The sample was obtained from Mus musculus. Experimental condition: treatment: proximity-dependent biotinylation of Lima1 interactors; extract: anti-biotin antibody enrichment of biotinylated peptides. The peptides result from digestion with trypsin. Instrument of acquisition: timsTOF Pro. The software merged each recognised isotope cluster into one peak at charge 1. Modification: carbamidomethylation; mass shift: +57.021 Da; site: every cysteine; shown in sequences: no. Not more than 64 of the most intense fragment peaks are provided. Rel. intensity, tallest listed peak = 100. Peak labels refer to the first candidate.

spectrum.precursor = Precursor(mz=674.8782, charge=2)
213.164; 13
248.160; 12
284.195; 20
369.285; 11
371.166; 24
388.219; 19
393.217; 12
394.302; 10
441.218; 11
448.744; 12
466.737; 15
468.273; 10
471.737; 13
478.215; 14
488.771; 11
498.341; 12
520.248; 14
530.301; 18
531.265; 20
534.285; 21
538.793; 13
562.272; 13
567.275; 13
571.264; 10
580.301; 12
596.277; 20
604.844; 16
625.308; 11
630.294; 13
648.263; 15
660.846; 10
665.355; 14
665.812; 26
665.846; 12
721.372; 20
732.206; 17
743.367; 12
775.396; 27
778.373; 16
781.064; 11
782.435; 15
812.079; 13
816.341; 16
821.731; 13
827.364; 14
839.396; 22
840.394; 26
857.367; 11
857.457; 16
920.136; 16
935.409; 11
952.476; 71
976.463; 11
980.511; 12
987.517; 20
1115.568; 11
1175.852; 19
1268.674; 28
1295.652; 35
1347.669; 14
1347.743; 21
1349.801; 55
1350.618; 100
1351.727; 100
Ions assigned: 248.16 y2 +TK; 839.40 y7; 952.48 y8 +L; 284.20 b3 +LAV; 775.40 y7-CH4SO
Assignment: LAVILTNQM[+15.9949]TTK (90%)
Mods: oxidation on M9 | Elemental formula: C58H105N15O19S | Calculated mass: 1347.7432 Da | Precursor mass error: -1.0 ppm | Share of listed intensity explained: 12% | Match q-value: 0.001 | Taxon: Mus musculus | Neutral mass: 1347.742 Da